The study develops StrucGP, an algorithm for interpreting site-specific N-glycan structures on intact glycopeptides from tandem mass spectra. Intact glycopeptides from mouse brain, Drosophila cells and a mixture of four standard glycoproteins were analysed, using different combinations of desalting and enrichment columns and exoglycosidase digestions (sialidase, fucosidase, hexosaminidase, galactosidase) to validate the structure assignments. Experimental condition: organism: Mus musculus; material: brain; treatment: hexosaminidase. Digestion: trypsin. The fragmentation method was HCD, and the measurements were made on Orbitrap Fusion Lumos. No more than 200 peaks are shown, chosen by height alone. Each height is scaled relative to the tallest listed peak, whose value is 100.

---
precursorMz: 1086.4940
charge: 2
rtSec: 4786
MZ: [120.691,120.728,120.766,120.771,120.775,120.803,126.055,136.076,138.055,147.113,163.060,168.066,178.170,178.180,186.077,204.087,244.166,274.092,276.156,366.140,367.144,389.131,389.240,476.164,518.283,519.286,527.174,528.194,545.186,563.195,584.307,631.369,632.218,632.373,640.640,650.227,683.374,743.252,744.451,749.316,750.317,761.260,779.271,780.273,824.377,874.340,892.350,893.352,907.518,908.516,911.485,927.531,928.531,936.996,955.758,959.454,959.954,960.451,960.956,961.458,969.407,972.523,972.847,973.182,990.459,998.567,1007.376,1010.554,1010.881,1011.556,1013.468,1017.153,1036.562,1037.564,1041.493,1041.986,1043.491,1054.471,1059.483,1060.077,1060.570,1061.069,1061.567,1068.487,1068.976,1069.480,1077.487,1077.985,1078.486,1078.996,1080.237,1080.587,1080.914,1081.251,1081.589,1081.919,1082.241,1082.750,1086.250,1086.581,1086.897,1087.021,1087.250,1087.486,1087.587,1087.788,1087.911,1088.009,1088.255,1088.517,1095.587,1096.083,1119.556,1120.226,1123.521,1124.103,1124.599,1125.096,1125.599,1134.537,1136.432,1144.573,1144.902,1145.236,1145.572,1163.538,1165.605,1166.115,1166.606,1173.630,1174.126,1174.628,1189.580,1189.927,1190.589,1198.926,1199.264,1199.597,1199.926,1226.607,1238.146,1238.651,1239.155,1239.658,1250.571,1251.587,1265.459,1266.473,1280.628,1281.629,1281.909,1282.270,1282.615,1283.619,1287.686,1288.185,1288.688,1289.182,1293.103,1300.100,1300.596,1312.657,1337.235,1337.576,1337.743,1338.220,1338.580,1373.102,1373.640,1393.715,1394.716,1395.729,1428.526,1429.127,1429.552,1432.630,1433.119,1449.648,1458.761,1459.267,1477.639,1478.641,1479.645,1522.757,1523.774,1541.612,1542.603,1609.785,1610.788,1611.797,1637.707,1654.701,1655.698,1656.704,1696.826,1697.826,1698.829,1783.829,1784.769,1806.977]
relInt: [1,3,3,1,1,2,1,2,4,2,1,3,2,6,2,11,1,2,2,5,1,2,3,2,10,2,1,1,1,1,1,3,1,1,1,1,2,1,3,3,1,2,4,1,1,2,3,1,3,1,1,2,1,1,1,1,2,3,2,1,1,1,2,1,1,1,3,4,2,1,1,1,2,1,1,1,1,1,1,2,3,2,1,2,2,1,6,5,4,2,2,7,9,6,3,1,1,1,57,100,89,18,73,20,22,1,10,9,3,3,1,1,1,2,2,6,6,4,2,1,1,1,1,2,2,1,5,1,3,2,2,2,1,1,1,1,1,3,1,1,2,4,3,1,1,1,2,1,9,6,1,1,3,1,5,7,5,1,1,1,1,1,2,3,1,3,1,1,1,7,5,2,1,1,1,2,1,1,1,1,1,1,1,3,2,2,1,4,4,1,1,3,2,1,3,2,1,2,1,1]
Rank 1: ASDDSSSELDEEYLIELEK 0.99
Modifications: none
Elemental formula: C91H142N20O41
Precursor error: +4.3 ppm
Intensity explained: 18%
Protein match: Tetratricopeptide repeat protein 1 (Ttc1, Q91Z38)
Assignments: 147.11 -> y1; 276.16 -> y2; 389.24 -> y3; 518.28 -> y4; 631.37 -> y5; 744.45 -> y6; 907.52 -> y7; 1036.56 -> y8; 1165.61 -> y9; 1280.63 -> y10; 1393.72 -> y11; 1522.76 -> y12; 1609.79 -> y13; 1696.83 -> y14; 389.13 -> b4; 476.16 -> b5; 563.20 -> b6; 650.23 -> b7; 779.27 -> b8; 892.35 -> b9; 1007.38 -> b10; 1136.43 -> b11; 1265.46 -> b12; 1428.53 -> b13; 1541.61 -> b14; 1654.70 -> b15; 545.19 -> b6-H2O; 632.22 -> b7-H2O; 761.26 -> b8-H2O; 874.34 -> b9-H2O; 1077.49 -> parent-H2O++; 519.29 -> internal EYLI; 136.08 -> immonium Y; 632.37 -> y5 iso1; 780.27 -> b8 iso1; 893.35 -> b9 iso1; 908.52 -> y7 iso1; 1037.56 -> y8 iso1; 1077.99 -> parent-H2O++ iso1; 1078.49 -> parent-H2O++ iso2; 1079.00 -> parent-H2O++ iso3; 1166.61 -> y9 iso1; 1266.47 -> b12 iso1; 1281.63 -> y10 iso1; 1394.72 -> y11 iso1; 1395.73 -> y11 iso2; 1542.60 -> b14 iso1; 1610.79 -> y13 iso1; 1611.80 -> y13 iso2; 1655.70 -> b15 iso1; 1656.70 -> b15 iso2; 1697.83 -> y14 iso1; 1698.83 -> y14 iso2